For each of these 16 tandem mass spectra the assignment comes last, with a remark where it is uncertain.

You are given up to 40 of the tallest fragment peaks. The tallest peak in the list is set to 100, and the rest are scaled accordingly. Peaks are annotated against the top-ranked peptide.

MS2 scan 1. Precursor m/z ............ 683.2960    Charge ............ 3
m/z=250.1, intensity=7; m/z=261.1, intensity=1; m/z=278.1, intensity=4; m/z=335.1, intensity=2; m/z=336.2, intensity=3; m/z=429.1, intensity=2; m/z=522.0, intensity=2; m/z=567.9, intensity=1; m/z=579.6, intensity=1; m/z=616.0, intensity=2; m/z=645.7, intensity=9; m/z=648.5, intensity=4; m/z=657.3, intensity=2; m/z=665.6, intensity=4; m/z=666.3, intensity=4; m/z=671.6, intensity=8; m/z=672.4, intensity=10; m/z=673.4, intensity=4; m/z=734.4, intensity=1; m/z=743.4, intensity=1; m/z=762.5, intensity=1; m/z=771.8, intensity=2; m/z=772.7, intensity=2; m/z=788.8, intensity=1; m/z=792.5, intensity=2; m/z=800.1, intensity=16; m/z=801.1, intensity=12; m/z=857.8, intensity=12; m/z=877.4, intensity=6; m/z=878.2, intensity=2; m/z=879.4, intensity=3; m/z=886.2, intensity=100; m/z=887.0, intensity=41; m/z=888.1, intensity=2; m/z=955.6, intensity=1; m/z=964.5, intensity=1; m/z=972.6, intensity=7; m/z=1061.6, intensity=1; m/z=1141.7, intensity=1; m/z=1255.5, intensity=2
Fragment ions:
m/z 522.0: y8^2
m/z 857.8: y16^2
m/z 886.2: y17^2
m/z 645.7: y18^3
m/z 278.1: b2
m/z 335.1: b3
m/z 648.5: y11-H2O^2
m/z 250.1: a2
m/z 800.1: y15^2 or b16-H2O^2
Putative IDs:
* NYGDGGNGGVDS(fo)FANYREK (likely, 70%)
Observed mass: 2046.866 Da

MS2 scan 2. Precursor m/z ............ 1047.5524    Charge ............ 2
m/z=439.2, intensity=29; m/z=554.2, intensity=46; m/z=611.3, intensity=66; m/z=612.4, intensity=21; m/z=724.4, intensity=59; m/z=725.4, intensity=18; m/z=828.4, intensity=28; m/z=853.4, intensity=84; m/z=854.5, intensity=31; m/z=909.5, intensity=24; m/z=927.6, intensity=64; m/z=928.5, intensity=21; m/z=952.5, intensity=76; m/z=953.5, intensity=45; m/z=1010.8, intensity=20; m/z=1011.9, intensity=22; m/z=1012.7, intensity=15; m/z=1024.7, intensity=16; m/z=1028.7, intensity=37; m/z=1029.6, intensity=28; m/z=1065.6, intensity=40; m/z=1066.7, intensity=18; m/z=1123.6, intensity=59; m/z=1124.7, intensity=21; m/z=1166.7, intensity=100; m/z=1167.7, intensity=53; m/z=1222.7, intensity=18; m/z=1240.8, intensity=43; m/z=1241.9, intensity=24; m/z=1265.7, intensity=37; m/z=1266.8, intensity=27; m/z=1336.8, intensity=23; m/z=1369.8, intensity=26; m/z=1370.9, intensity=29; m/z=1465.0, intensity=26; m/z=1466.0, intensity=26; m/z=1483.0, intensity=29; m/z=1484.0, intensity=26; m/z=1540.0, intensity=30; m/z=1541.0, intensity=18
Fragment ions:
m/z 439.2: y3
m/z 554.2: y4
m/z 611.3: y5
m/z 724.4: y6
m/z 853.4: y7
m/z 952.5: y8
m/z 1065.6: y9
m/z 1166.7: y10
m/z 1265.7: y11
m/z 1336.8: y12
m/z 828.4: b9
m/z 927.6: b10
m/z 1028.7: b11
m/z 1240.8: b13
m/z 1369.8: b14
m/z 1483.0: b15
m/z 1540.0: b16
m/z 909.5: b10-H2O
m/z 1123.6: b12-H2O
m/z 1222.7: b13-H2O
m/z 1465.0: y14 or b15-H2O
m/z 612.4: y5 13C
m/z 725.4: y6 13C
m/z 854.5: y7 13C
m/z 928.5: b10 13C
m/z 953.5: y8 13C
m/z 1029.6: b11 13C
m/z 1066.7: y9 13C
m/z 1124.7: b12-H2O 13C
m/z 1167.7: y10 13C
m/z 1241.9: b13 13C
m/z 1266.8: y11 13C
m/z 1484.0: b15 13C
m/z 1541.0: b16 13C
Putative IDs:
* DSIALEGAAVTLVELGDYTR selected as M+1 (probable, 90%)
Backbone bonds with an ion: 10 of 19; Observed mass: 2093.090 Da (M+1 peak)

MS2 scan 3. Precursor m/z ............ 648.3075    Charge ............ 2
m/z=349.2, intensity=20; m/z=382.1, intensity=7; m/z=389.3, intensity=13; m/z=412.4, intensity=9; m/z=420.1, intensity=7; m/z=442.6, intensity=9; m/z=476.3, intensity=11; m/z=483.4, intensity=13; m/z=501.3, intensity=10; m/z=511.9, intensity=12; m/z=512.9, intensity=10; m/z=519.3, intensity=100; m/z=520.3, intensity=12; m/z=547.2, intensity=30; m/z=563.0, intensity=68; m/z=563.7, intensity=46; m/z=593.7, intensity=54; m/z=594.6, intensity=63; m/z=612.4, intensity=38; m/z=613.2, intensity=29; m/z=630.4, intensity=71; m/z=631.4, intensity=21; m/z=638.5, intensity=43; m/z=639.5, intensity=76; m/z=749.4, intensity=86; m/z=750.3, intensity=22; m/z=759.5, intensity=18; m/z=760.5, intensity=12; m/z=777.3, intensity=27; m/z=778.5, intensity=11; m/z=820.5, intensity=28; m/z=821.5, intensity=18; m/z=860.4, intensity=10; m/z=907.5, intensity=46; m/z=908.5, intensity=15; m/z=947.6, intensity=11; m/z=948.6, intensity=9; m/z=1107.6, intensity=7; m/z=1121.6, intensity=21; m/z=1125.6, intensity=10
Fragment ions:
m/z 749.4: y6
m/z 820.5: y7
m/z 907.5: y8
m/z 1125.6: y10
m/z 563.7: y10^2
m/z 389.3: b4
m/z 547.2: b6
m/z 1121.6: b11
m/z 1107.6: y10-H2O
m/z 476.3: b5 or y4
m/z 630.4: b7-H2O or y5-H2O
m/z 639.5: prec-H2O^2
m/z 750.3: y6 13C
m/z 821.5: y7 13C
m/z 908.5: y8 13C
Putative IDs:
* AVAM(ox)SATD(cam)GLMR (likely, 70%)
Observed mass: 1294.600 Da

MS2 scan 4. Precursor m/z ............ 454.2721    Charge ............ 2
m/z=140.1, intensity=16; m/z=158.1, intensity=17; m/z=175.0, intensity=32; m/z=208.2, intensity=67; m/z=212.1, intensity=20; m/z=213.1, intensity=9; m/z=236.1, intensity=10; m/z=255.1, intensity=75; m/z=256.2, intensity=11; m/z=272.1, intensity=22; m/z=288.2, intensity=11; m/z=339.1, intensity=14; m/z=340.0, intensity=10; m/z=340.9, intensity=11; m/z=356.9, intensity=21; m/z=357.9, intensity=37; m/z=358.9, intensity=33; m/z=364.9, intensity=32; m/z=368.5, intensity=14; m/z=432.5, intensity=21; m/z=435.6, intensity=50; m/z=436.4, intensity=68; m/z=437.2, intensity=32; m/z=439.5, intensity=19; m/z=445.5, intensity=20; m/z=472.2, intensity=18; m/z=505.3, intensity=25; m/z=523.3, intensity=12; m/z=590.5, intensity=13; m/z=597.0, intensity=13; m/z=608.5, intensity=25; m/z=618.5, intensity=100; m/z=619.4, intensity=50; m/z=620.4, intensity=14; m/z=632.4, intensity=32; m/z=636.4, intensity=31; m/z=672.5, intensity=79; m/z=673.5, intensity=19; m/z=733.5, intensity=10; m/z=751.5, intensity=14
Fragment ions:
m/z 175.0: y1
m/z 272.1: y2
m/z 472.2: y4
m/z 339.1: b3
m/z 523.3: b5
m/z 636.4: b6
m/z 733.5: b7
m/z 158.1: y1-NH3
m/z 505.3: b5-H2O
m/z 445.5: prec-H2O^2
Putative IDs:
* (cam)-LAPPSIPR (possible, 60%)
Observed mass: 906.530 Da

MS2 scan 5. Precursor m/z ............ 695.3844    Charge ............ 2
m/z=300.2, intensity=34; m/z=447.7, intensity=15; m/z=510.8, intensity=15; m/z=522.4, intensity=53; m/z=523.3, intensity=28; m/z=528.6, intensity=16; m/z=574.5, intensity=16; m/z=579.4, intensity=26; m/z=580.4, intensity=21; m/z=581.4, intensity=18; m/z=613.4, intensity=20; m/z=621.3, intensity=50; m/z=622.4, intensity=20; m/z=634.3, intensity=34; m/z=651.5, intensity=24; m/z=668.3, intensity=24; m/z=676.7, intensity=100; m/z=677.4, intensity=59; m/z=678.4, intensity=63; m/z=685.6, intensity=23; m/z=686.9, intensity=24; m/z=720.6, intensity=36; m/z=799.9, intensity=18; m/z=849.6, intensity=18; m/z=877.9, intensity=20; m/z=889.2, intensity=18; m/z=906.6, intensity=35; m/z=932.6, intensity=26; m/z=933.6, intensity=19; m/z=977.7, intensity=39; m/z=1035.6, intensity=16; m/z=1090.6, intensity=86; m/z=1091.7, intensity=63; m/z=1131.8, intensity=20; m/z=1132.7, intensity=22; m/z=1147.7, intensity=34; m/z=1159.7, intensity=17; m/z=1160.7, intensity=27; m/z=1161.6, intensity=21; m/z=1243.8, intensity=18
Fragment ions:
m/z 522.4: y4
m/z 621.3: y5
m/z 720.6: y6
m/z 849.6: y7
m/z 977.7: y8
m/z 1090.6: y9
m/z 300.2: b2
m/z 1243.8: b10
m/z 622.4: y5 13C
m/z 1091.7: y9 13C
Putative IDs:
* LE(cam)LQEVVDFLK (likely, 65%)
Observed mass: 1388.754 Da

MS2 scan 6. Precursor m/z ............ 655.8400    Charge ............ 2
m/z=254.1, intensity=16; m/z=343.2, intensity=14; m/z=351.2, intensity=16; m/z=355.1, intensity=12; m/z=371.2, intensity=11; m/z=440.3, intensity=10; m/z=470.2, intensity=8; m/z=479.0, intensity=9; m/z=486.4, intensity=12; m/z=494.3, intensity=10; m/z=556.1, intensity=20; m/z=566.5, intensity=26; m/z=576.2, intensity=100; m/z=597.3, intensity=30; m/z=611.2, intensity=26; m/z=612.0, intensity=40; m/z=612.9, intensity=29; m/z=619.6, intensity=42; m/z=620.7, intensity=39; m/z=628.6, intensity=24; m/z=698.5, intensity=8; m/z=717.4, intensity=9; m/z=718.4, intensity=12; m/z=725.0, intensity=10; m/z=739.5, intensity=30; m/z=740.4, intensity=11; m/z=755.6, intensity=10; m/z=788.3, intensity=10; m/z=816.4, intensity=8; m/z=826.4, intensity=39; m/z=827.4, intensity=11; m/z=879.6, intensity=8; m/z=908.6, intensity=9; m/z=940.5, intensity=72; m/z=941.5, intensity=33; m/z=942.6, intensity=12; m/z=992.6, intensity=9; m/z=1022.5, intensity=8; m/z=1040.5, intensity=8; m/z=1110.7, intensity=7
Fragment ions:
m/z 351.2: y3
m/z 576.2: y5
m/z 739.5: y6
m/z 826.4: y7
m/z 940.5: y8
m/z 1110.7: y10
m/z 371.2: b4
m/z 1022.5: y9-NH3
m/z 254.1: b3-H2O
m/z 717.4: b7-H2O
m/z 718.4: b7-NH3
m/z 343.2: a4
m/z 740.4: y6 13C
m/z 827.4: y7 13C
m/z 941.5: y8 13C
Putative IDs:
* LSAVNSYPQFGK (confident, 99%)
Backbone bonds with an ion: 6 of 11; Observed mass: 1309.665 Da; Cleavage: one end was not made by the enzyme

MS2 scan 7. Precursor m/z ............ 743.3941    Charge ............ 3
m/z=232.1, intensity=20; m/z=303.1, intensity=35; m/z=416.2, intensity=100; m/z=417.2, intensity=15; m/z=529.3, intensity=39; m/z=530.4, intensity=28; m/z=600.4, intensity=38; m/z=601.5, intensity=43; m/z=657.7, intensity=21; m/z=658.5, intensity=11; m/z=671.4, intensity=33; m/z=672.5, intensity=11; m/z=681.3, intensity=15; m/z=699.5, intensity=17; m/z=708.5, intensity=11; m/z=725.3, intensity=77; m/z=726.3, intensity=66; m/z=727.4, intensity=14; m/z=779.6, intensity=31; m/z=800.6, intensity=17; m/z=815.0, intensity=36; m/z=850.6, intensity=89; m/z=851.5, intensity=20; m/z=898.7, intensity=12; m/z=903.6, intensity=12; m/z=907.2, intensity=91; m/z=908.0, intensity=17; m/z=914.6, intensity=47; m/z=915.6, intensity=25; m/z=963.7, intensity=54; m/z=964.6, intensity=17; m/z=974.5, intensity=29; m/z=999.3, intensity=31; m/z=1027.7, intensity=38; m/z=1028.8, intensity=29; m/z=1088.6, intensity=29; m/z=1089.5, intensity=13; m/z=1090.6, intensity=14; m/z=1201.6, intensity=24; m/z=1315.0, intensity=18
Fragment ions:
m/z 232.1: y2
m/z 303.1: y3
m/z 416.2: y4
m/z 529.3: y5
m/z 600.4: y6
m/z 671.4: y7
m/z 800.6: y8
m/z 914.6: y9
m/z 903.6: b9
m/z 974.5: b10
m/z 1088.6: b11
m/z 1201.6: b12
m/z 601.5: b12^2
m/z 657.7: b13^2
m/z 779.6: b15^2
m/z 815.0: b16^2
m/z 850.6: b17^2
m/z 907.2: b18^2
m/z 963.7: b19^2
m/z 999.3: b20^2
m/z 1027.7: y10 or b21^2
m/z 417.2: y4 13C
m/z 672.5: y7 13C
m/z 915.6: y9 13C
m/z 1089.5: b11 13C
Putative IDs:
* (cam)-TPGFSGADLANLLNEAAILAGR (unlikely, 30%)
* TPGFSGAD(cam)LANLLNEAAILAGR (unlikely, 20%)
The peaks do not settle the modification site.
Observed mass: 2227.160 Da

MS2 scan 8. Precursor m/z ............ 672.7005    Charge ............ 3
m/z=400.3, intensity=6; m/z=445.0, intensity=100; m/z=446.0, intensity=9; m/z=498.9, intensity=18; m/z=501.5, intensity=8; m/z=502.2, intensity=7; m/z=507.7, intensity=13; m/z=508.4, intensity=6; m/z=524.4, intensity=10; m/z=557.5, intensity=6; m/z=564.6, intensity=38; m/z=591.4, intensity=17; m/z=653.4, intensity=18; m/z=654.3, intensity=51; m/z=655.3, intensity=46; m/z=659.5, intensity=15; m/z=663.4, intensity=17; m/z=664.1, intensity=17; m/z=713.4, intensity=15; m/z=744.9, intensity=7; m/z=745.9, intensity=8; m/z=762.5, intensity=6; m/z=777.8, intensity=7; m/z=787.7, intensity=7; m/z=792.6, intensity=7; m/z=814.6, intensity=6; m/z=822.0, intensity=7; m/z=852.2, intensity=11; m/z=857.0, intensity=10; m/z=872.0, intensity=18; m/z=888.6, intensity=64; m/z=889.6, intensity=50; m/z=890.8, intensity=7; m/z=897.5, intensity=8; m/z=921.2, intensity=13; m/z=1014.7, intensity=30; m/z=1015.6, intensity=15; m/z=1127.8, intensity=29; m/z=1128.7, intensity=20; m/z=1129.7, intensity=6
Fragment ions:
m/z 591.4: y5
m/z 888.6: y8
m/z 445.0: y8^2
m/z 501.5: y9^2
m/z 852.2: y16^2
m/z 1014.7: b10
m/z 507.7: b10^2
m/z 1127.8: b11
m/z 564.6: b11^2
m/z 822.0: b16^2
m/z 921.2: b18^2
m/z 498.9: b10-H2O^2
m/z 1015.6: b10 13C
m/z 1128.7: b11 13C
Putative IDs:
* AQLGESLDSLLPEAFAVVR selected as M+1 (probable, 90%)
Backbone bonds with an ion: 6 of 18; Observed mass: 2015.080 Da (M+1 peak)

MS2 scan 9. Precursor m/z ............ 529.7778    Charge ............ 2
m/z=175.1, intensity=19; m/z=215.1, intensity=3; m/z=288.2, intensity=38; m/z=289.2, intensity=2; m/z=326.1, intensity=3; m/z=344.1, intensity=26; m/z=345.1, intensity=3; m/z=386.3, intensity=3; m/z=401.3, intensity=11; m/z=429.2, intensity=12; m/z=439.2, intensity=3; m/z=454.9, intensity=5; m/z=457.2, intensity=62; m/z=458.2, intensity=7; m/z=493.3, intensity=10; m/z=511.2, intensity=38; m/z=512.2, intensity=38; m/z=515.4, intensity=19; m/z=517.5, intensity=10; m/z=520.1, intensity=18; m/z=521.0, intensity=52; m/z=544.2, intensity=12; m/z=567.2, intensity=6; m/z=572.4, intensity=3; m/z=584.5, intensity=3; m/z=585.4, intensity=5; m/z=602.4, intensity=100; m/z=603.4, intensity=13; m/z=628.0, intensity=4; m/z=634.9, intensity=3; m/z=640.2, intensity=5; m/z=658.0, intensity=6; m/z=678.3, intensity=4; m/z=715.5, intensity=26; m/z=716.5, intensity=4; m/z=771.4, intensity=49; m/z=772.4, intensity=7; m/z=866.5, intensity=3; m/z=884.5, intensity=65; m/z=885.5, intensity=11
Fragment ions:
m/z 175.1: y1
m/z 288.2: y2
m/z 401.3: y3
m/z 515.4: y4
m/z 602.4: y5
m/z 715.5: y6
m/z 215.1: b2
m/z 344.1: b3
m/z 457.2: b4
m/z 544.2: b5
m/z 771.4: b7
m/z 884.5: b8
m/z 585.4: y5-NH3
m/z 326.1: b3-H2O
m/z 439.2: b4-H2O
m/z 640.2: b6-H2O
m/z 866.5: b8-H2O
m/z 429.2: a4
m/z 521.0: prec-H2O^2
m/z 458.2: b4 13C
m/z 603.4: y5 13C
m/z 716.5: y6 13C
m/z 772.4: b7 13C
m/z 885.5: b8 13C
Putative IDs:
* (fo)-ADEISNIIR (probable, 90%)
Backbone bonds with an ion: 7 of 8; Observed mass: 1057.541 Da

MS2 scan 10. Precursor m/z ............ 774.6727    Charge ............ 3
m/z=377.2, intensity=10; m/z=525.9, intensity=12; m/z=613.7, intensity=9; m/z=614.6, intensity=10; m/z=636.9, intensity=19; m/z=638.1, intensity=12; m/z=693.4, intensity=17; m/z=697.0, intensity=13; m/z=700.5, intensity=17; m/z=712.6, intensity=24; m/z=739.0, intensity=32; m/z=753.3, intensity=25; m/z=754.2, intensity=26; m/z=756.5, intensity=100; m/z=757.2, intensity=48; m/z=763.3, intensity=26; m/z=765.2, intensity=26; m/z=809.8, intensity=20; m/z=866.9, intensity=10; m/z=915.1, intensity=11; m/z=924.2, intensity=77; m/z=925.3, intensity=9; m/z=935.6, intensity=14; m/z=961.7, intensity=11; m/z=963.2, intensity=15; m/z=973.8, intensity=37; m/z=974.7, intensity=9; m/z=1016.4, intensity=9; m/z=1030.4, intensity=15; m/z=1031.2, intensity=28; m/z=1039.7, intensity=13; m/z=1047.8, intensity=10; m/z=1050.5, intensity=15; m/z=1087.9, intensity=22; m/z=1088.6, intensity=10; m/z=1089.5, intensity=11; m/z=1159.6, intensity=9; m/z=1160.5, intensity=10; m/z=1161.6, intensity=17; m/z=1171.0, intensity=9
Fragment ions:
m/z 1159.6: y9
m/z 636.9: y10^2
m/z 693.4: y11^2
m/z 924.2: y15^2
m/z 973.8: y16^2
m/z 1030.4: y17^2
m/z 1087.9: y18^2
m/z 377.2: b3
m/z 1050.5: b9
m/z 525.9: b9^2
Putative IDs:
* M(ox)DNVDNPIIIDQFYC(cam)DSPK plus a sodium ion in place of a proton (+21.982 Da), site not determined (possible, 40%)
Observed mass: 2320.996 Da

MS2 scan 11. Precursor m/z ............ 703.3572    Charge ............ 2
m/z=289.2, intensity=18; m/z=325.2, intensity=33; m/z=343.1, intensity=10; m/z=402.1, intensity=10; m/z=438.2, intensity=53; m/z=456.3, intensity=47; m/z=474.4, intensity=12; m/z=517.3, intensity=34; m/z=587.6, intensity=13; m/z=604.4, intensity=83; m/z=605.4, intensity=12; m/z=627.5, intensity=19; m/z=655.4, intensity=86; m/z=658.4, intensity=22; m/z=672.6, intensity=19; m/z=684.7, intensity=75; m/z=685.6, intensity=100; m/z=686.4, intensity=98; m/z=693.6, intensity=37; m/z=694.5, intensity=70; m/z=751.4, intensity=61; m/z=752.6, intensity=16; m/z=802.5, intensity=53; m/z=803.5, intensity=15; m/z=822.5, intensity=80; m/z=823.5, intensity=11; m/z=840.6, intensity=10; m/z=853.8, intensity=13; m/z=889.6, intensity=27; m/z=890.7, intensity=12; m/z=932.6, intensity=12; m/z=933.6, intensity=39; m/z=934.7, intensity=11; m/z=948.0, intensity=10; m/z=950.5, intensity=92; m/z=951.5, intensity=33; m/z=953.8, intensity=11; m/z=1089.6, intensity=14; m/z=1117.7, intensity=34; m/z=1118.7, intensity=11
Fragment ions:
m/z 289.2: y2
m/z 517.3: y4
m/z 604.4: y5
m/z 751.4: y6
m/z 822.5: y7
m/z 950.5: y8
m/z 343.1: b3
m/z 456.3: b4
m/z 655.4: b6
m/z 802.5: b7
m/z 889.6: b8
m/z 1117.7: b10
m/z 932.6: y8-H2O
m/z 325.2: b3-H2O
m/z 438.2: b4-H2O
m/z 1089.6: a10
m/z 694.5: prec-H2O^2
m/z 605.4: y5 13C
m/z 752.6: y6 13C
m/z 803.5: b7 13C
m/z 823.5: y7 13C
m/z 890.7: b8 13C
m/z 951.5: y8 13C
m/z 1118.7: b10 13C
Putative IDs:
* (fo)-LNSIQAFSDINR (probable, 90%)
Backbone bonds with an ion: 7 of 11; Observed mass: 1404.700 Da

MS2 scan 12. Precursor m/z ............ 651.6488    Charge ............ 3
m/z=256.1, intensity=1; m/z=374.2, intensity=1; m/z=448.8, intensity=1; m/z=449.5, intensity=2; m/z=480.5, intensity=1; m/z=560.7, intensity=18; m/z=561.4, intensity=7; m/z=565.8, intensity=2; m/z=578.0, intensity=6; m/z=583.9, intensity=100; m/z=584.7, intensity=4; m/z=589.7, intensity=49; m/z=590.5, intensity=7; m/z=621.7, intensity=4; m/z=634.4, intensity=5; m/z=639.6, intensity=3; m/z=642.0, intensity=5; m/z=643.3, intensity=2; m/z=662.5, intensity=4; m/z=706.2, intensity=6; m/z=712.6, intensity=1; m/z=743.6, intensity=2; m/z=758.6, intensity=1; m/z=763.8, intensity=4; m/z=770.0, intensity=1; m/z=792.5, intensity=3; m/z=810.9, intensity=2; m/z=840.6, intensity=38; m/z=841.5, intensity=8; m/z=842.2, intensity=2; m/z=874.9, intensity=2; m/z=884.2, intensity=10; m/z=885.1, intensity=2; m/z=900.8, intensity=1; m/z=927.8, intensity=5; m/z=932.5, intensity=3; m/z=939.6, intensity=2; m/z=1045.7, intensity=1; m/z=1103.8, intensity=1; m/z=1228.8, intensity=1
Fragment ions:
m/z 840.6: y16^2
m/z 560.7: y16^3
m/z 884.2: y17^2
m/z 589.7: y17^3
m/z 927.8: y18^2
m/z 583.9: y17-H2O^3
Putative IDs:
* VSSPGNSPN(deam)TDGIHLQNSK (possible, 40%)
* VSSPGN(deam)SPNTDGIHLQNSK (unlikely, 30%)
The peaks do not settle the modification site.
Observed mass: 1951.925 Da

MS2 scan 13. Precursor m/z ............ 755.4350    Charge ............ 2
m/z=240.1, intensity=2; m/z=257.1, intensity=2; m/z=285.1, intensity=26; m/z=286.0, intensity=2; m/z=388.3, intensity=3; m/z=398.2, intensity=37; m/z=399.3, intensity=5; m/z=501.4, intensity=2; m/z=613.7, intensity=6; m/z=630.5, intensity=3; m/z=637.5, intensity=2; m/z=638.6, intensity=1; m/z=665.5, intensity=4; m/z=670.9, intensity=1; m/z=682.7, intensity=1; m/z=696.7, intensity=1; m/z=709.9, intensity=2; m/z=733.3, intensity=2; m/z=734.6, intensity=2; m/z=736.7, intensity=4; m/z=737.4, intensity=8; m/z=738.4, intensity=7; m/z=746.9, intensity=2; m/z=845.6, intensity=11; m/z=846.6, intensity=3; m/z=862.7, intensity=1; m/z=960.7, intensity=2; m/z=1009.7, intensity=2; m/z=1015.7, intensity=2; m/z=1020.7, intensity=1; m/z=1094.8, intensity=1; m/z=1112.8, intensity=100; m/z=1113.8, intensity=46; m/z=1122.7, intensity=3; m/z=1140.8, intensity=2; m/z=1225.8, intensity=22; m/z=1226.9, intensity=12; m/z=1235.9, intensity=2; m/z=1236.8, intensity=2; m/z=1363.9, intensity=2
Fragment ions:
m/z 388.3: y3
m/z 630.5: y5
m/z 845.6: y7
m/z 1015.7: y9
m/z 1112.8: y10
m/z 1225.8: y11
m/z 285.1: b2
m/z 398.2: b3
m/z 665.5: b6
m/z 1009.7: b9
m/z 1122.7: b10
m/z 1235.9: b11
m/z 1363.9: b12
m/z 637.5: a6
m/z 399.3: b3 13C
m/z 846.6: y7 13C
m/z 1113.8: y10 13C
m/z 1226.9: y11 13C
m/z 1236.8: b11 13C
Putative IDs:
* (cam)-VQLPGLSQELLQK (likely, 75%)
Observed mass: 1508.855 Da

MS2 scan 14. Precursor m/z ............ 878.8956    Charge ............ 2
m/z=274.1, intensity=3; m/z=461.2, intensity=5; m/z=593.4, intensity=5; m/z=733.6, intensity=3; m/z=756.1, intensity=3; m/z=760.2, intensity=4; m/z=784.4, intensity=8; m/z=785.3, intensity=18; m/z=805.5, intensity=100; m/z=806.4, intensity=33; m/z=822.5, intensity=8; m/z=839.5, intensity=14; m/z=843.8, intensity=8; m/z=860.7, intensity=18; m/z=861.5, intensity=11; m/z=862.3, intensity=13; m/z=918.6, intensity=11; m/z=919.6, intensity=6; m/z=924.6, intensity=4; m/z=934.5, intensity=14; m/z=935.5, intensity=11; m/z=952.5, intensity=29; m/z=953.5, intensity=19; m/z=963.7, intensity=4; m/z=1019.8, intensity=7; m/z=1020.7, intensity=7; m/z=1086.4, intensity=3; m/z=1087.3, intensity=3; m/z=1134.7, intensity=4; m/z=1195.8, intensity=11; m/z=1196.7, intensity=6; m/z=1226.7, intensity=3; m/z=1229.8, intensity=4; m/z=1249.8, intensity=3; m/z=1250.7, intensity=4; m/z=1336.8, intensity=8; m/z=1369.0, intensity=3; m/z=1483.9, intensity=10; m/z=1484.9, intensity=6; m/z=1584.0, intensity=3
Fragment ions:
m/z 593.4: y5
m/z 805.5: y7
m/z 918.6: y8
m/z 1019.8: y9
m/z 1134.7: y10
m/z 1249.8: y11
m/z 1336.8: y12
m/z 1483.9: y13
m/z 822.5: y14^2
m/z 274.1: b2
m/z 839.5: b7
m/z 952.5: b8
m/z 733.6: y13-H2O^2
m/z 934.5: b8-H2O
m/z 924.6: a8
m/z 806.4: y7 13C
m/z 919.6: y8 13C
m/z 953.5: b8 13C
m/z 1484.9: y13 13C
Putative IDs:
* IC(cam)FSDDTLPDGFN(deam)VR (probable, 95%)
Backbone bonds with an ion: 9 of 14; Observed mass: 1755.777 Da

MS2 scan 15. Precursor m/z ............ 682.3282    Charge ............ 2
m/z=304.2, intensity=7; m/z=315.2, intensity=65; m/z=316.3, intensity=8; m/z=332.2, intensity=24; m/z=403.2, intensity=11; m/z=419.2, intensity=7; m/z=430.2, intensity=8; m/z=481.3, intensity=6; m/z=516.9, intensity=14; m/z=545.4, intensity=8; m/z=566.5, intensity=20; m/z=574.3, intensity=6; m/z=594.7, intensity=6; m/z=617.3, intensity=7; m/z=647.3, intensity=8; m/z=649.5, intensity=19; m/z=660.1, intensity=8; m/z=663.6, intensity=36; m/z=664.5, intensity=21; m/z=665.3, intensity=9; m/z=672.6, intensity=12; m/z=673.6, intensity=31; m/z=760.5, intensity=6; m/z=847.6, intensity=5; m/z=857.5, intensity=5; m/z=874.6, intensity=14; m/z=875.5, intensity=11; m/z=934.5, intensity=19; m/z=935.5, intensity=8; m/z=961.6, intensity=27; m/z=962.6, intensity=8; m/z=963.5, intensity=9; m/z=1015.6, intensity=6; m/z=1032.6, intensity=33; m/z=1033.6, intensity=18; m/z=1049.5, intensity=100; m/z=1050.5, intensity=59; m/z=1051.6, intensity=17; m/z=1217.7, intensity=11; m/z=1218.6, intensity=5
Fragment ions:
m/z 315.2: y3
m/z 430.2: y4
m/z 545.4: y5
m/z 760.5: y7
m/z 874.6: y8
m/z 961.6: y9
m/z 481.3: y9^2
m/z 1032.6: y10
m/z 516.9: y10^2
m/z 566.5: y11^2
m/z 332.2: b3
m/z 403.2: b4
m/z 934.5: b9
m/z 1049.5: b10
m/z 1217.7: b12
m/z 857.5: y8-NH3
m/z 1015.6: y10-NH3
m/z 304.2: a3
m/z 935.5: b9 13C
m/z 962.6: y9 13C
m/z 1033.6: y10 13C
m/z 1050.5: b10 13C
m/z 1218.6: b12 13C
Putative IDs:
* (fo)-GFVASNSKDDPAK (probable, 85%)
Backbone bonds with an ion: 9 of 12; Observed mass: 1362.642 Da

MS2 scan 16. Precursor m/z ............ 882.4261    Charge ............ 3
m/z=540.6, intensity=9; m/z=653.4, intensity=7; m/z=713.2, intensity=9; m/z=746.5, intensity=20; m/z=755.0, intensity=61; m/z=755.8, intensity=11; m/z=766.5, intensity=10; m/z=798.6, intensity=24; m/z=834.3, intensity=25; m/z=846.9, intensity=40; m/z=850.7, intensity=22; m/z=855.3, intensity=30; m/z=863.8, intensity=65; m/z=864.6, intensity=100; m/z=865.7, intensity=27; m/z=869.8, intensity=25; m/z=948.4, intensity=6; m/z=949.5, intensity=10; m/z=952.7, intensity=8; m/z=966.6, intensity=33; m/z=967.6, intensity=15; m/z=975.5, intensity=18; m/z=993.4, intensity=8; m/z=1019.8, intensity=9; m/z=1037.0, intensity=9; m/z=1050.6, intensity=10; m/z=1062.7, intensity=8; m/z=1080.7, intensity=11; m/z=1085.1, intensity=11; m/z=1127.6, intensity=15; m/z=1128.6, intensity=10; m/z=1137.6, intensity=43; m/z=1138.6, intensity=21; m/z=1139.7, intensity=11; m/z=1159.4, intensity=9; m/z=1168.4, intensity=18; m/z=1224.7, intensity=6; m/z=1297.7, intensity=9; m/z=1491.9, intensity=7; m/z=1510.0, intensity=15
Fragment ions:
m/z 653.4: y5
m/z 966.6: y8
m/z 1080.7: y9
m/z 755.0: y13^2
m/z 798.6: y14^2
m/z 1037.0: y18^2
m/z 949.5: b9
m/z 1050.6: b10
m/z 1137.6: b11
m/z 948.4: y8-H2O
m/z 1062.7: y9-H2O
m/z 1491.9: y13-NH3
m/z 967.6: y8 13C
m/z 1138.6: b11 13C
Putative IDs:
* KSSGDVLFDTSPDTS(fo)NPDTFLVFK (unlikely, 25%)
* KSSGDVLFDTSPDT(fo)SNPDTFLVFK (unlikely, 15%)
The peaks do not settle the modification site.
Observed mass: 2644.256 Da

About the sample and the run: Taxon: Populus tremula x Populus alba. The study asks whether poplar LYM2 paralogs and PcLYM2-2 splice variants are made as proteins and bind chitin. Leaf protein extracts of soil-grown grey poplar were enriched on chitin magnetic beads, and the pull-downs were separated by SDS-PAGE, digested in-gel and analysed by LC-MS/MS; there is no control group. Proteins were subjected to digestion with trypsin. The measurements were made on LTQ Orbitrap Velos. Expect fragment mass errors of up to 0.5 m/z.